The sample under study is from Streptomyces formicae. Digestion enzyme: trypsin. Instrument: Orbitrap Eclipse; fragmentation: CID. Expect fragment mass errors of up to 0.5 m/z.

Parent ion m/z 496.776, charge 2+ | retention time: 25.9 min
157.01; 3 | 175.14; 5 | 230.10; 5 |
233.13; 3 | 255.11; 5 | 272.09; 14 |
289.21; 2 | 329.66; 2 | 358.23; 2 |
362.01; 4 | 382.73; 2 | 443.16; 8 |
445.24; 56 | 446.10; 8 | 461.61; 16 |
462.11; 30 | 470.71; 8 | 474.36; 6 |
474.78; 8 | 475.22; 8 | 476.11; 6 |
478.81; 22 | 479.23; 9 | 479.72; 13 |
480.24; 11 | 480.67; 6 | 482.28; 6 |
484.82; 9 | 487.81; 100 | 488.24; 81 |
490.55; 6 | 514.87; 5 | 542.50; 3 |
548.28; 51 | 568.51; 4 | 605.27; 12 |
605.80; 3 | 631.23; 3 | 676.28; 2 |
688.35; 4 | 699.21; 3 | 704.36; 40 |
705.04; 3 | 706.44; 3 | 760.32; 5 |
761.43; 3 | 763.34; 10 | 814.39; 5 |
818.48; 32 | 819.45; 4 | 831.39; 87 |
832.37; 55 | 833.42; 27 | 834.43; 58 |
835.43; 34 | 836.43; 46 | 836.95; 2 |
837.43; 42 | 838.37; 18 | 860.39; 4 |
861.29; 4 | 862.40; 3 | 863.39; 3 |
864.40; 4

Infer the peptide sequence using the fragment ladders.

Neutral precursor mass: 991.537 Da, from m/z 496.776 at charge 2+.

y series, reading in from the C-terminus, initial value water plus a proton (19.018):
y1 175.14: +156.12 = R
y2 289.21: +114.07 = N
y ion 445.24: +156.03 = tentatively R, or G + V, order unknown
y ion 631.23: +185.99 = tentatively W, or A + D, or E + G, or S + V, order unknown
Last y ion to whole peptide (MH+): 361.31 = G with the terminal +304.21

We read the b series from the N-terminus, starting from a proton (1.007):
b ion 548.28: +547.27 = tentatively D + Q, or E + N, or G + W, or R + S, after taking off the terminal +304.21, order unknown
b ion 605.27: +56.99 = G
b ion 704.36: +99.09 = V
b ion 818.48: +114.12 = N
From the last b ion to the whole peptide (MH+, less water): 156.05 = R

The steps fix [TMTpro]-G[185.99 Da]GVNR, where a mass stands for residues that they leave open.

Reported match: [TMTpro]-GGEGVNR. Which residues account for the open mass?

The gap of 185.99 is GE, calculated 186.064.
Whole peptide: calculated 991.537 Da, measured 991.537.

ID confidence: 0.98
Explained peaks: 487.81 is p-H2O 2+ | 445.24 is y4 | 548.28 is b3 | 704.36 is b5 | 818.48 is b6 | 272.09 is y2-NH3 | 605.27 is b4 | 446.10 is y4 iso1 | 175.14 is y1 | 819.45 is b6 iso1 | 631.23 is y6 | 289.21 is y2